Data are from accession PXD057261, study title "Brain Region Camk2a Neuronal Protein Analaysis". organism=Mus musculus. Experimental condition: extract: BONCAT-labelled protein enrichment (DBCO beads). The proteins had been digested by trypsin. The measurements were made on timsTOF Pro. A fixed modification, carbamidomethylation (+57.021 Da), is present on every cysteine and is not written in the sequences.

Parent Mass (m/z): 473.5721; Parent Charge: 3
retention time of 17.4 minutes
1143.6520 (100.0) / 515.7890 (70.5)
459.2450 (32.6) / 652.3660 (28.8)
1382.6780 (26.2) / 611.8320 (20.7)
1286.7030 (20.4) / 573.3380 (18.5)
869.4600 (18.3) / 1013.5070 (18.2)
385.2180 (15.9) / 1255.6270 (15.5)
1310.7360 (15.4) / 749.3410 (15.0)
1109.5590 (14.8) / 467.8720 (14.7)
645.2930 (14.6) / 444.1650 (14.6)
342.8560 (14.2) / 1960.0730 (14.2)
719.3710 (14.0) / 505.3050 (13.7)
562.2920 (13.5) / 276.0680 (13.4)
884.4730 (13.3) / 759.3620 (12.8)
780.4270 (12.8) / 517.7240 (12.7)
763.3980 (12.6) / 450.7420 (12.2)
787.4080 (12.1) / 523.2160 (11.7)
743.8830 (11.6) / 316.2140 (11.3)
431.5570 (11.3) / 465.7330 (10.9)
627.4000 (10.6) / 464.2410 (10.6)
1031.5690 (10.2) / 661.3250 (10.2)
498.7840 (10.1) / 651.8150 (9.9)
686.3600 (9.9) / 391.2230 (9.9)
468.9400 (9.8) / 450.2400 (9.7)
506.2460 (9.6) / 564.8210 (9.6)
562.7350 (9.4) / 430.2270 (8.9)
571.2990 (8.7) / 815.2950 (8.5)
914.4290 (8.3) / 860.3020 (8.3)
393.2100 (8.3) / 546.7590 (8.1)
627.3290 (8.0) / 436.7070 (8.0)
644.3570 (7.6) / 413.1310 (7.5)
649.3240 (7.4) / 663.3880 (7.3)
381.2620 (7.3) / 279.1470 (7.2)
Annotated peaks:
y4: 505.3050
y5 +F: 652.3660
y6 +Q: 780.4270
y7 2+ +H: 459.2450
y8 2+ +L: 515.7890
y9 +L: 1143.6520
b2 +(fo)-SC: 276.0680
b7: 914.4290
y6-NH3: 763.3980
y7-H2O 2+: 450.2400
b6-H2O: 749.3410
Suggested sequence: (fo)-SCLLHQFTEKK
Estimated probability: 75%
Other contenders: S(fo)CLLHQFTEKK (10%)
Protein match: Ras-related protein Rab-14 (Rab14, Q91V41)
Location: 25-35
Species: Mus musculus
Neutral mass: 1417.694 Da